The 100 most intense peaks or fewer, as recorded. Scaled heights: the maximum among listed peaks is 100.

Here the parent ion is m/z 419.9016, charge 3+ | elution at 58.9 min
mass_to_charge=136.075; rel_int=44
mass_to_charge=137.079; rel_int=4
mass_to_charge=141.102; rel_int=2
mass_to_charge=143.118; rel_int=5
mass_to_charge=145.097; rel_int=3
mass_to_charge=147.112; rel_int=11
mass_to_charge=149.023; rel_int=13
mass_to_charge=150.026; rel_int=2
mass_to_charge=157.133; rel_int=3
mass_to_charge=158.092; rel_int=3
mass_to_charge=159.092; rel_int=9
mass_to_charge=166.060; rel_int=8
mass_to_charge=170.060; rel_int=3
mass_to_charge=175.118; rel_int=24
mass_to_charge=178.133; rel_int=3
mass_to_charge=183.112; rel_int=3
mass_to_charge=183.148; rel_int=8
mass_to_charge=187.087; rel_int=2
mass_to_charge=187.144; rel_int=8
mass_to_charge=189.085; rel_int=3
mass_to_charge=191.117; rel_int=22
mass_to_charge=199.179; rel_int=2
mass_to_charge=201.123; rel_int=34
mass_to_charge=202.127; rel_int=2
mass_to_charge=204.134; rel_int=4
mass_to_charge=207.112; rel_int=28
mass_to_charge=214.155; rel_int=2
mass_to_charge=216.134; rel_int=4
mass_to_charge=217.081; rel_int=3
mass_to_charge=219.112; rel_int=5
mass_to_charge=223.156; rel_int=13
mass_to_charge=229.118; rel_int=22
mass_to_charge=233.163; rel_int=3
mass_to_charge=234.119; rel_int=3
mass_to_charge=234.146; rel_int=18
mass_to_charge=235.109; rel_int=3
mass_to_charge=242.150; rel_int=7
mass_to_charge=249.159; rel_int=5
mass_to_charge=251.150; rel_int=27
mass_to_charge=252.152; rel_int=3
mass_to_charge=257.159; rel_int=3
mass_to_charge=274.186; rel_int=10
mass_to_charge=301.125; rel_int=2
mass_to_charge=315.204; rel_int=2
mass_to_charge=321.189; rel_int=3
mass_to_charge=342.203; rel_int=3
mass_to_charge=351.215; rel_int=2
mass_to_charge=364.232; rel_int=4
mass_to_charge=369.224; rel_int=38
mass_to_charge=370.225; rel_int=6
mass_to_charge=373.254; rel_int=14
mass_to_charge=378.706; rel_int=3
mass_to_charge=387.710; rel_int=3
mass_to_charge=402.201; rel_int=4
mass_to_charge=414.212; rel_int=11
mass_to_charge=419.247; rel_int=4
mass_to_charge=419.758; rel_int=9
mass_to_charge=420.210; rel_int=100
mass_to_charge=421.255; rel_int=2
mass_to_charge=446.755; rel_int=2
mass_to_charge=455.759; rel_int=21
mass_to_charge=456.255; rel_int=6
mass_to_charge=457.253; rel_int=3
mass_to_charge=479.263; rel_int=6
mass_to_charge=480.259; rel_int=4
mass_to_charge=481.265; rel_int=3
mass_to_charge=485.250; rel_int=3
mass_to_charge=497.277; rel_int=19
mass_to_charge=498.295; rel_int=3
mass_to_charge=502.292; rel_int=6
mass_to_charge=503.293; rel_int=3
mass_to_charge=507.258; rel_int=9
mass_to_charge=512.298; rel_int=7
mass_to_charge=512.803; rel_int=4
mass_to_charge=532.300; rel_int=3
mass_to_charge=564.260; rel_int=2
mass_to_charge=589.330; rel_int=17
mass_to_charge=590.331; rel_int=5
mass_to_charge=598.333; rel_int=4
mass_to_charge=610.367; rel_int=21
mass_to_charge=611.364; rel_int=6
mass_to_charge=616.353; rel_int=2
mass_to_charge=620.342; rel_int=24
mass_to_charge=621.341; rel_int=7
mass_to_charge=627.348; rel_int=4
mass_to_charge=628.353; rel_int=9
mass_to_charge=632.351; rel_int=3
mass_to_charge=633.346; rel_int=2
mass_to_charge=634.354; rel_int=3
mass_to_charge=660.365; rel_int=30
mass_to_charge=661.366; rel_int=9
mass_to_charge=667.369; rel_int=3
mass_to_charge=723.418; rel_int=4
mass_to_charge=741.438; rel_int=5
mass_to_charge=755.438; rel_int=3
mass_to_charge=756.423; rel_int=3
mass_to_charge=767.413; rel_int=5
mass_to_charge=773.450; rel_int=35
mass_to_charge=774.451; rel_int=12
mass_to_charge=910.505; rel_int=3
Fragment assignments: 136.08 Y immonium; 137.08 Y immonium iso1; 158.09 y1-NH3; 175.12 y1; 207.11 a2; 234.12 b4-H2O++; 235.11 b2; 257.16 y2-NH3; 274.19 y2; 364.23 int(LHI); 373.25 y3; 378.71 b7++; 414.21 int(YLH); 446.76 y8-H2O++; 455.76 y8++; 457.25 a4; 485.25 b4; 502.29 y4; 503.29 y4 iso1; 512.30 y9++; 512.80 y9++ iso1; 589.33 y5; 590.33 y5 iso1; 598.33 b5; 660.37 y6; 661.37 y6 iso1; 755.44 y7-H2O; 756.42 y7-NH3; 773.45 y7; 774.45 y7 iso1; 910.51 y8
Peptide call: AYLHIASEVVR
Posterior probability: 0.99
Runners-up: none
Mods: none
Formula: C57H92N16O16
Monoisotopic mass: 1256.6877 Da
Mass error: -3.8 ppm
Matched intensity: 35%
Cleavages seen: 9 of 10
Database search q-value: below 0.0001
Stretches of unproven order: A1-Y2

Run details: The sample derives from Cricetulus griseus. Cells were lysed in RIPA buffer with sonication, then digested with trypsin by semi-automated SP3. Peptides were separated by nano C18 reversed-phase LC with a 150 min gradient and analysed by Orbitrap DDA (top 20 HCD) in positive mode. Conditions of this sample: strain: CHO-K1 (monoclonal antibody producing); material: cells; medium: SFM-II; treatment: 37 °C (no shift). Enzymatic digestion was performed using trypsin. Fragmentation was carried out by HCD, with Orbitrap Eclipse as the instrument.